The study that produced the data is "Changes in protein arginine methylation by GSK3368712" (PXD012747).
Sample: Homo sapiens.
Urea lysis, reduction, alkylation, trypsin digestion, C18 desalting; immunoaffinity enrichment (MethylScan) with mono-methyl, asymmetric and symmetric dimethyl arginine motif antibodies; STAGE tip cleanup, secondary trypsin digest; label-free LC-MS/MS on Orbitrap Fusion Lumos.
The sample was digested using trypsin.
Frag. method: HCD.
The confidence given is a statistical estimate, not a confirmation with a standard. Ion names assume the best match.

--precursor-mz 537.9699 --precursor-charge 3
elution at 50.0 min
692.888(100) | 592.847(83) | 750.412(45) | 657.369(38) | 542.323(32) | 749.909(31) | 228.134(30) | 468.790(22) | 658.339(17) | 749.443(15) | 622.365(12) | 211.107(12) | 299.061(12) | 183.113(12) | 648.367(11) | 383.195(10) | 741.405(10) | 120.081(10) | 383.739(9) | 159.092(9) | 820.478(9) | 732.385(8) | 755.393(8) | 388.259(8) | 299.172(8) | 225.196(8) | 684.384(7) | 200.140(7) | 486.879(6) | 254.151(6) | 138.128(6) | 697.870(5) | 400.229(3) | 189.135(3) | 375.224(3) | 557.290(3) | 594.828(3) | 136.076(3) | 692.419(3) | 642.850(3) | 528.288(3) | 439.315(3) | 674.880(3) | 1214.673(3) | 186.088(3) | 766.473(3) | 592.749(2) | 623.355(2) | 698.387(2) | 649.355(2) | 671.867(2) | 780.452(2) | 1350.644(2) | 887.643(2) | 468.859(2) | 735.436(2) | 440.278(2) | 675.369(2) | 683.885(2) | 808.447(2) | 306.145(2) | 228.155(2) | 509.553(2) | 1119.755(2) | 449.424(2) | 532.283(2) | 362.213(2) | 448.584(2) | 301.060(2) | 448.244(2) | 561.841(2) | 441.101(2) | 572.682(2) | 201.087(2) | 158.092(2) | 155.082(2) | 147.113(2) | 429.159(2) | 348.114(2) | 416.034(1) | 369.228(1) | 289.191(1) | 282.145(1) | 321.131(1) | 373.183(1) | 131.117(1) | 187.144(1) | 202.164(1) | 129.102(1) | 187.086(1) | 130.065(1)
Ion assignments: y1+ +R[+14.0157] 189.14, y3+ +PN 400.23, y6+ +PLR 766.47, y6++ 383.74, y7++ +I 440.28, y8++ +G 468.79, y9++ +F 542.32, y10++ +T 592.85, y11++ +E 657.37, y12++ +A 692.89, y13++ +N 749.91, b2+ +LN 228.13, b3+ +A 299.17, y6-NH3+ 749.44, y6-NH3++ 375.22, y11-H2O++ 648.37, y12-H2O++ 683.89, b2-NH3+ 211.11, b3-NH3+ 282.15, a2+ 200.14, int(NA-CO) 158.09, int(NA) 186.09, int(AE) 201.09, int(TFG) 306.15, imm F 120.08, y13++ M+1 750.41
Ranked matches:
* LNAETFGIPLRPNR[+14.0157]: 80%
* LNAETFGIPLR[+14.0157]PNR: 20%
Same sequence; the site is what is uncertain.
From protein: Protein LSM14 homolog A (LSM14A, Q8ND56) | Organism: Homo sapiens